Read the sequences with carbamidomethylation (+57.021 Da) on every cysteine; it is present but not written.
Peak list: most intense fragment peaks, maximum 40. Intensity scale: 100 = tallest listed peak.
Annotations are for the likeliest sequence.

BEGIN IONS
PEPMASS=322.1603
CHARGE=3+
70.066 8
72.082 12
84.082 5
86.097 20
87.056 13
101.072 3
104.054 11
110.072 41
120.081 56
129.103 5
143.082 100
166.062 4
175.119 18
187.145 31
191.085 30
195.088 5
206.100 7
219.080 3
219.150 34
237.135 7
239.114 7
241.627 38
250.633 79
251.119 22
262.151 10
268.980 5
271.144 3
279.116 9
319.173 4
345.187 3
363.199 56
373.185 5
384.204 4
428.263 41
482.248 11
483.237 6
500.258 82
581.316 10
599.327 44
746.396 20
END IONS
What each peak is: V immonium (72.082), M immonium (104.054), H immonium (110.072), F immonium (120.081), y1 (175.119), a2 (191.085), b2 (219.080), int(VH) (237.135), int(HT) (239.114), y4-H2O^2 (241.627), y4^2 (250.633), int(MF-CO) (251.119), y2 (262.151), int(MF) (279.116), y3-H2O (345.187), y3 (363.199), int(FVH) (384.204), y4-H2O (482.248), y4 (500.258), y5-H2O (581.316), y5 (599.327), y6 (746.396)
Suggested sequence: SMFVHTSR
Probability: 99%
Elemental formula: C41H65N13O12S
Precursor error: -0.6 ppm
Backbone bonds with an ion: 6 of 7
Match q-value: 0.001
Taxon: Verticillium dahliae
Precursor neutral mass: 963.459 Da
Order taken from the database: S1-M2

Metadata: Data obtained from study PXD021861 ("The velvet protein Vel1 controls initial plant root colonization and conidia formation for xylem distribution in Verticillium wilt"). This sample is of Verticillium dahliae JR2 origin. Mycelium grown 72 h in potato dextrose medium; lysate GFP-Trap pull-down, glycine elution, chloroform-methanol precipitation, RapiGest, trypsin digestion, StageTip cleanup; nanoLC on PepMap C18 50 cm column, Q Exactive HF, HCD, label-free quantification. Sample details: strain: JR2; material: mycelium; medium: potato dextrose medium; time: 72 h growth; extract: GFP-Trap affinity pull-down. Digestion: trypsin. Acquisition was done on Q Exactive HF. The software merged each recognised isotope cluster into one peak at charge 1.